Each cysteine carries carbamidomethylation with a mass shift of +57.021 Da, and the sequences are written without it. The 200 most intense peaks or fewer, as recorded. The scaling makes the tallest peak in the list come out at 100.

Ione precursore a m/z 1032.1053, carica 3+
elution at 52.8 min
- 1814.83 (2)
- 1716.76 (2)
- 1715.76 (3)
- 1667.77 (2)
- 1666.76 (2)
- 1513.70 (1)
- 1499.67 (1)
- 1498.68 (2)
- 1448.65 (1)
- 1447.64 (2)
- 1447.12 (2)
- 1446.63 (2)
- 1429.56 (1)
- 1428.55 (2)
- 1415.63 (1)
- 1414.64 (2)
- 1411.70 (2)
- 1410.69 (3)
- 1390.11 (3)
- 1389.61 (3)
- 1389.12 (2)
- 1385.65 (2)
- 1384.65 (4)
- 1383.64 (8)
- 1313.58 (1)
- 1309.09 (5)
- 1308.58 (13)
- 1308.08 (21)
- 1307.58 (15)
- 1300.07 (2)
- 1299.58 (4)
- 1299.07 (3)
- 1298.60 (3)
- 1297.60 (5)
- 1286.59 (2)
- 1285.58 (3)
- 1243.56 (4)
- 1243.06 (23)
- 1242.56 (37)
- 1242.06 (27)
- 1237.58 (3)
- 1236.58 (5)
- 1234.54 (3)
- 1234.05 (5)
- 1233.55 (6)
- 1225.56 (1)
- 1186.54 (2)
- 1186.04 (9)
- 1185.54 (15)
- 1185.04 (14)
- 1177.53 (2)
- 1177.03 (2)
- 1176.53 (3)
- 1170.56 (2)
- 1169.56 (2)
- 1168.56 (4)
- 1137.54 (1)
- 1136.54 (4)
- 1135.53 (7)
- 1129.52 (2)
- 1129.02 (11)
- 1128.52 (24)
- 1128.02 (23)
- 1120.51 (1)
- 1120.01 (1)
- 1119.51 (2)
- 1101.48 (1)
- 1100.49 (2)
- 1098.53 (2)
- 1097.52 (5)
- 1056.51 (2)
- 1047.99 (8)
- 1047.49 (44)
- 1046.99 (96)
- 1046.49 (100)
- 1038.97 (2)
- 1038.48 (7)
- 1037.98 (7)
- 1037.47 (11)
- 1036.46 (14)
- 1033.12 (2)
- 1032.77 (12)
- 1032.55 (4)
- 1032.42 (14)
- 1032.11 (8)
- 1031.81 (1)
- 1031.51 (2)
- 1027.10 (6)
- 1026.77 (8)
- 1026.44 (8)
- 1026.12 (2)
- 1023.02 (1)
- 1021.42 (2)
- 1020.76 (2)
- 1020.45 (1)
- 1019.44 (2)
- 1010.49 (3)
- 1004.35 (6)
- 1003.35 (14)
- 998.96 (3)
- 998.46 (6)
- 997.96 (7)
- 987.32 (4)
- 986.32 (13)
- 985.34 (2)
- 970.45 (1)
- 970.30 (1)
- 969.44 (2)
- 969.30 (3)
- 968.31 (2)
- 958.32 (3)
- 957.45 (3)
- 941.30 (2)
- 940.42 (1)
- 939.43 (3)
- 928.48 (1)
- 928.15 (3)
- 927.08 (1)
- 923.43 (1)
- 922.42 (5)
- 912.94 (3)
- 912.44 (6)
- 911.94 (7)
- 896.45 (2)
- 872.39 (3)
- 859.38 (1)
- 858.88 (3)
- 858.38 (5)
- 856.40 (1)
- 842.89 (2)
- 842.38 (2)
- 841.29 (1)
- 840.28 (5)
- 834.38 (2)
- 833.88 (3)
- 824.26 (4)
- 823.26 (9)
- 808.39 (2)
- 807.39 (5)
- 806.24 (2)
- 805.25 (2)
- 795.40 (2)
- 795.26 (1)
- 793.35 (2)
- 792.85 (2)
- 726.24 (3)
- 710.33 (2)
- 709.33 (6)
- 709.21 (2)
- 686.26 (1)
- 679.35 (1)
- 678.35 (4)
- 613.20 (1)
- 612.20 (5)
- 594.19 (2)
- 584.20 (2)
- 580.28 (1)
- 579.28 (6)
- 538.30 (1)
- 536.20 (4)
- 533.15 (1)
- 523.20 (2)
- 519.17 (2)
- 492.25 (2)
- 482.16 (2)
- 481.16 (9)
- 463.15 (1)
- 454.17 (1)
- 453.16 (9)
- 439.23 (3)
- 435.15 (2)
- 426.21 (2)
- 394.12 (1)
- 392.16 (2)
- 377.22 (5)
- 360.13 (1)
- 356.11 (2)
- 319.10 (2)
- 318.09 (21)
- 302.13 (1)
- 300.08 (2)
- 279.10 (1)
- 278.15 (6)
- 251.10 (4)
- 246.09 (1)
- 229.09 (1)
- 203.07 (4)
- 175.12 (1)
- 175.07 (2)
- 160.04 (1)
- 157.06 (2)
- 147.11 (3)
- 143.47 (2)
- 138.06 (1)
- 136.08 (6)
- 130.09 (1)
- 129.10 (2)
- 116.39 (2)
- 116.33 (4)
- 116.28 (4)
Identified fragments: 147.11 -> y1 +K, 278.15 -> y2 +M, 377.22 -> y3 +V, 492.25 -> y4 +D, 579.28 -> y5 +S, 678.35 -> y6 +V, 807.39 -> y7 +E, 922.42 -> y8 +D, 1036.46 -> y9 +N, 1135.53 -> y10 +V, 1236.58 -> y11 +T, 1383.64 -> y12 +F, 1498.68 -> y13 +D, 1666.76 -> y15 +PA, 833.88 -> y15++, 911.94 -> y16++ +R, 969.44 -> y17++ +D, 997.96 -> y18++ +G, 1046.49 -> y19++ +P, 1128.02 -> y20++ +Y, 1185.04 -> y21++ +N, 1242.06 -> y22++ +N, 1307.58 -> y23++ +M, 1389.12 -> y24++ +Y, 1446.63 -> y25++ +D, 203.07 -> b2 +SD, 318.09 -> b3 +D, 481.16 -> b4 +Y, 612.20 -> b5 +M, 726.24 -> b6 +N, 840.28 -> b7 +N, 1003.35 -> b8 +Y, 1428.55 -> b12, 129.10 -> y1-H2O, 130.09 -> y1-NH3, 1019.44 -> y9-NH3, 1119.51 -> y20-NH3++, 1176.53 -> y21-NH3++, 1233.55 -> y22-NH3++, 1299.07 -> y23-NH3++, 300.08 -> b3-H2O, 463.15 -> b4-H2O, 594.19 -> b5-H2O, 709.21 -> b6-NH3, 823.26 -> b7-NH3, 985.34 -> b8-H2O, 986.32 -> b8-NH3, 1021.42 -> b18-NH3++, 175.07 -> a2, 453.16 -> a4, 584.20 -> a5, 1026.44 -> parent-NH3+++, 229.09 -> NN internal, 246.09 -> MN internal, 251.10 -> DY-CO internal, 279.10 -> DY internal, 302.13 -> VSD internal, 360.13 -> MNN internal, 392.16 -> NNY internal, 394.12 -> DDY internal, 426.21 -> PGDR internal, 523.20 -> YMNN internal, 136.08 -> immonium Y, 319.10 -> b3 isotope, 454.17 -> a4 isotope, 482.16 -> b4 isotope, 580.28 -> y5 isotope, 613.20 -> b5 isotope, 679.35 -> y6 isotope, 808.39 -> y7 isotope, 824.26 -> b7-NH3 isotope, 834.38 -> y15++ isotope, 841.29 -> b7 isotope, 912.44 -> y16++ isotope, 912.94 -> y16++ 2nd isotope, 923.43 -> y8 isotope, 987.32 -> b8-NH3 isotope, 998.46 -> y18++ isotope, 998.96 -> y18++ 2nd isotope, 1004.35 -> b8 isotope, 1020.45 -> y9-NH3 isotope, 1026.77 -> parent-NH3+++ isotope, 1027.10 -> parent-NH3+++ 2nd isotope, 1037.47 -> y9 isotope, 1038.48 -> y9 2nd isotope, 1046.99 -> y19++ isotope, 1047.49 -> y19++ 2nd isotope, 1047.99 -> y19++ 3rd isotope, 1120.01 -> y20-NH3++ isotope, 1120.51 -> y20-NH3++ 2nd isotope, 1128.52 -> y20++ isotope, 1129.02 -> y20++ 2nd isotope, 1129.52 -> y20++ 3rd isotope, 1136.54 -> y10 isotope, 1137.54 -> y10 2nd isotope, 1177.03 -> y21-NH3++ isotope, 1177.53 -> y21-NH3++ 2nd isotope, 1185.54 -> y21++ isotope, 1186.04 -> y21++ 2nd isotope, 1186.54 -> y21++ 3rd isotope, 1234.05 -> y22-NH3++ isotope, 1234.54 -> y22-NH3++ 2nd isotope, 1237.58 -> y11 isotope, 1242.56 -> y22++ isotope, 1243.06 -> y22++ 2nd isotope, 1243.56 -> y22++ 3rd isotope, 1299.58 -> y23-NH3++ isotope, 1300.07 -> y23-NH3++ 2nd isotope, 1308.08 -> y23++ isotope, 1308.58 -> y23++ 2nd isotope, 1309.09 -> y23++ 3rd isotope, 1384.65 -> y12 isotope, 1385.65 -> y12 2nd isotope, 1389.61 -> y24++ isotope, 1390.11 -> y24++ 2nd isotope, 1429.56 -> b12 isotope, 1499.67 -> y13 isotope, 1667.77 -> y15 isotope
Matches:
* SDDYMNNYPGDRPADFTVNDEVSDVMK | 99%
Molecular formula: C130H192N34O50S2
Calculated monoisotopic mass: 3093.2968 Da
Precursor mass error: -0.9 ppm
Intensity explained: 80%
Source protein: Condensin complex subunit dpy-26 (dpy-26, G5EGE9)
Order not fixed by the main ion series: S1-D2, P13-A14

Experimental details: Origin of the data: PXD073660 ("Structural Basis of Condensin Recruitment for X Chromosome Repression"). The biological source of the sample is Caenorhabditis elegans. Recorded for this sample: treatment: BS3 cross-linking; dose: 0.5 mM BS3; extract: in-gel trypsin digest of cross-linked bands. The digestion used trypsin. Spectrometer: Orbitrap Ascend.